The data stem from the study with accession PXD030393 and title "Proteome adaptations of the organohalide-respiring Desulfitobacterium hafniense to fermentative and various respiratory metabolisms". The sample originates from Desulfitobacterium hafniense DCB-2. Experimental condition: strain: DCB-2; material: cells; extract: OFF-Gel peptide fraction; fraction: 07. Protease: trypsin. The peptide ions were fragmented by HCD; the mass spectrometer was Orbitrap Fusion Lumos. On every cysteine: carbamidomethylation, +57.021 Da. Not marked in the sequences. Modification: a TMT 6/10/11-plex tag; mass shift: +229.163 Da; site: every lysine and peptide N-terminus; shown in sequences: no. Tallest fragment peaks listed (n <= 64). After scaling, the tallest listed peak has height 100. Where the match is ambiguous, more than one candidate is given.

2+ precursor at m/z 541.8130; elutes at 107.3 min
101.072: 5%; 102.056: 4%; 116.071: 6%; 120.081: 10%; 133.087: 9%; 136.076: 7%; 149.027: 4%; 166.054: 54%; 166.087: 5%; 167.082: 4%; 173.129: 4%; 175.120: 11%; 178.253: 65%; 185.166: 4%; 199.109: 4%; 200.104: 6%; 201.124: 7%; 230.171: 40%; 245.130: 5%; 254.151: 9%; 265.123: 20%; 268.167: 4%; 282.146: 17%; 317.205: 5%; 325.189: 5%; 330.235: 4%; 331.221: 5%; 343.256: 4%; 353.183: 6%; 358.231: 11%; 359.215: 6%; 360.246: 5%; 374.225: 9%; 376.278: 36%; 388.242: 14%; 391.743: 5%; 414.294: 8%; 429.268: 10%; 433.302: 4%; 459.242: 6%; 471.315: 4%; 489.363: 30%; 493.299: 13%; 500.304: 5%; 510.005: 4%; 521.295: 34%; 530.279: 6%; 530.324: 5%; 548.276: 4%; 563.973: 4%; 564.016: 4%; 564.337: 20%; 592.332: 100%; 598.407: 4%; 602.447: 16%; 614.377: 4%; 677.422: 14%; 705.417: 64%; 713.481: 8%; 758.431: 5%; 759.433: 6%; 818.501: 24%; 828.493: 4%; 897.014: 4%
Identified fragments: 166.054 [y1 +M[Oxidation]]; 265.123 [y2 +V]; 374.225 [b2 +GS]; 521.295 [b3 +F]; 592.332 [b4 +A]; 705.417 [b5 +I]; 818.501 [b6 +L]; 102.056 [y1-64]; 201.124 [y2-64]; 493.299 [a3]; 564.337 [a4]; 677.422 [a5]; 120.081 [imm(F)]; 230.171 [whole tag]
Rank 1: GSFAILVM[Oxidation]
Assignment confidence: 0.99
Runners-up: none found
Mods: oxidation on M8; Precursor error: +6.4 ppm; Intensity explained: 50%; Cleavages seen: 6 of 7; Neutral mass: 1081.611 Da